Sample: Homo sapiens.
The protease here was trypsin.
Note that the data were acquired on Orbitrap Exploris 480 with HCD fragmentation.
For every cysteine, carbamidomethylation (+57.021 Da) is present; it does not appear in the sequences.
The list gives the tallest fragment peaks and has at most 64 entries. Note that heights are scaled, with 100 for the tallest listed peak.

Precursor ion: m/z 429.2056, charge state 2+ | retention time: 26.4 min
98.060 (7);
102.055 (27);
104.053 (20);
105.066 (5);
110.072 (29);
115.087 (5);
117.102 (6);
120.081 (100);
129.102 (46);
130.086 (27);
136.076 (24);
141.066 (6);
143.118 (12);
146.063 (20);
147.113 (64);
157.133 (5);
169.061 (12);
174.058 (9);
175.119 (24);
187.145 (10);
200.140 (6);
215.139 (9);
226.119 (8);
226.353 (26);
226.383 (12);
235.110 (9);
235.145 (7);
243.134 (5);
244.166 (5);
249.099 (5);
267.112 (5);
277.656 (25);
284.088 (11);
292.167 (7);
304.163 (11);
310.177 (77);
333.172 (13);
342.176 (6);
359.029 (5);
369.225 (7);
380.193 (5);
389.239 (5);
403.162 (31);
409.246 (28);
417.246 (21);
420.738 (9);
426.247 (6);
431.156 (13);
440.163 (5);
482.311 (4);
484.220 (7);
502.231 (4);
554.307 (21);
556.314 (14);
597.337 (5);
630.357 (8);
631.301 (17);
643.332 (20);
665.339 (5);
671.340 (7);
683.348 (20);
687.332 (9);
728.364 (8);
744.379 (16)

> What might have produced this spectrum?
EGDFVYK
P(correct): 99%

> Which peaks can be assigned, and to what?
120.08 [F immonium] | 310.18 [y2] | 147.11 [y1] | 129.10 [y1-H2O] | 409.25 [y3] | 130.09 [y1-NH3] | 102.06 [a1] | 136.08 [Y immonium] | 556.31 [y4] | 431.16 [b4-H2O] | 169.06 [b2-H2O] | 284.09 [b3-H2O] | 728.36 [y6] | 671.34 [y5] | 292.17 [y2-H2O]

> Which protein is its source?
SAM and SH3 domain-containing protein 1 (SASH1, O94885), residues 431 to 437.